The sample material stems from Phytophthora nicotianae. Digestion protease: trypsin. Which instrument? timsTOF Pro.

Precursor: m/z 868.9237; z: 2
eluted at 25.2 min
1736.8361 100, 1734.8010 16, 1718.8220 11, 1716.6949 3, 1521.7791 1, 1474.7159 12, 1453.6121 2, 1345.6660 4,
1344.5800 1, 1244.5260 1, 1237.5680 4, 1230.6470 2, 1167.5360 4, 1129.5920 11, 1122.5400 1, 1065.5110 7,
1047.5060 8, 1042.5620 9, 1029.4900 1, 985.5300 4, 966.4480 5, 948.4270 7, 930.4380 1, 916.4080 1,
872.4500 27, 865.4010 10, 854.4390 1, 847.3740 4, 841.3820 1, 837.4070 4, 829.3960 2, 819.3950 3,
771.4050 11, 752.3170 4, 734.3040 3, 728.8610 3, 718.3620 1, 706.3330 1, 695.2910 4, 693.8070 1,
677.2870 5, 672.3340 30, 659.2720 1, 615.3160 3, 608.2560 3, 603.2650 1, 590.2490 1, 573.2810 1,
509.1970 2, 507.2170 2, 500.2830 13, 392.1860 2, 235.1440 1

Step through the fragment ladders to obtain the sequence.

Charge 2+ and m/z 868.9237 put the neutral mass of the precursor at 1735.833 Da.

Reading the y ions from the C-terminus, with water plus a proton (19.018) as the start:
y? 500.2830: +481.2652 = a gap, left open
y? 615.3160: +115.0330 = D
y? 672.3340: +57.0180 = G
y? 771.4050: +99.0710 = V
y? 872.4500: +101.0450 = T
y? 985.5300: +113.0800 = L/I
y? 1042.5620: +57.0320 = G
y? 1129.5920: +87.0300 = S
y? 1230.6470: +101.0550 = T
y? 1345.6660: +115.0190 = D
y? 1474.7159: +129.0499 = E
MH+ minus the last y ion: 262.12 = a gap consistent with V + Y

Start at 1.007 (a proton) and follow the b series from the N-terminus:
b? 392.1860: +391.1787 = a gap, left open
b? 507.2170: +115.0310 = D
b? 608.2560: +101.0390 = T
b? 695.2910: +87.0350 = S
b? 752.3170: +57.0260 = G
b? 865.4010: +113.0840 = L/I
b? 966.4480: +101.0470 = T
b? 1065.5110: +99.0630 = V
b? 1122.5400: +57.0290 = G
b? 1237.5680: +115.0280 = D
MH+ - H2O - last b ion: 481.26 = a gap, left open

Reading, N- to C-terminus: <gap 262.12>EDTSGLTVGD<gap 481.2652> (unresolved stretches are given as masses). Leu and Ile weigh the same, so both are written L.

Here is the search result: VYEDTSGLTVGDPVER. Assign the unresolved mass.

The gap of 262.12 is VY, calculated 262.132.
The gap of 481.2652 is PVER, calculated 481.265.
Total: 1735.826 Da calculated, 1735.833 Da from the precursor.

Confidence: 99%
Fragment ions: 235.14 = a2, 392.19 = b3, 500.28 = y4, 507.22 = b4, 590.25 = b5-H2O, 608.26 = b5, 615.32 = y5, 672.33 = y6, 677.29 = b6-H2O, 695.29 = b6, 728.86 = y14-H2O(2+), 734.30 = b7-H2O, 752.32 = b7, 771.41 = y7, 819.40 = y15(2+), 837.41 = a8, 847.37 = b8-H2O, 854.44 = y8-H2O, 865.40 = b8, 872.45 = y8, 948.43 = b9-H2O, 966.45 = b9, 985.53 = y9, 1042.56 = y10, 1047.51 = b10-H2O, 1065.51 = b10, 1122.54 = b11, 1129.59 = y11, 1230.65 = y12, 1237.57 = b12, 1345.67 = y13, 1474.72 = y14, 1736.84 = precursor